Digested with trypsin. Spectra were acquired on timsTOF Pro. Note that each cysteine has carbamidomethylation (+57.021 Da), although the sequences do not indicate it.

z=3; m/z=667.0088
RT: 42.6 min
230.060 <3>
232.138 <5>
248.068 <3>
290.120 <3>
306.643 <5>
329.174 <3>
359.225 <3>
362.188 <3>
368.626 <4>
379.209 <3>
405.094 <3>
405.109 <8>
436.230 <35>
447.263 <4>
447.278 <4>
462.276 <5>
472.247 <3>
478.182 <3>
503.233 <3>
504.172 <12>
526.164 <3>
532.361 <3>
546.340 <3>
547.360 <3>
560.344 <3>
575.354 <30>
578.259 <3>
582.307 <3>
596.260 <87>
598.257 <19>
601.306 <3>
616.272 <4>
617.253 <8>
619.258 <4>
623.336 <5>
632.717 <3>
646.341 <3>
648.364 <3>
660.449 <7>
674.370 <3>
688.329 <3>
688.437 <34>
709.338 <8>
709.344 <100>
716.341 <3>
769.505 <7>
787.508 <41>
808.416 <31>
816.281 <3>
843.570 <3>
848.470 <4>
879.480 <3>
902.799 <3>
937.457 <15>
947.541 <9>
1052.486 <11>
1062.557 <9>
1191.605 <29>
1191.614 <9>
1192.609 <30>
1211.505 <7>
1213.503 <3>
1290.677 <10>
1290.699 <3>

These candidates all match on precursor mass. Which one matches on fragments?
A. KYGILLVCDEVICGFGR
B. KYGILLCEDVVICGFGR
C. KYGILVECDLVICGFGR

Best fit: A
b and y ions matched: 16 for A, 12 for B and 10 for C.

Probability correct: 99%
Peak annotations: {"232.138": "y2", "290.120": "y5-NH3^2+", "362.188": "y3-NH3", "379.209": "y3", "405.109": "internal CDE", "436.230": "y4", "447.263": "internal YGIL", "462.276": "b4", "547.360": "a5", "575.354": "b5", "596.260": "y5", "598.257": "y10-NH3^2+", "660.449": "a6", "688.437": "b6", "709.344": "y6", "769.505": "b7-H2O", "787.508": "b7", "808.416": "y7", "937.457": "y8", "947.541": "b8", "1052.486": "y9", "1062.557": "b9", "1191.605": "b10", "1192.609": "b10 isotope", "1290.677": "b11"}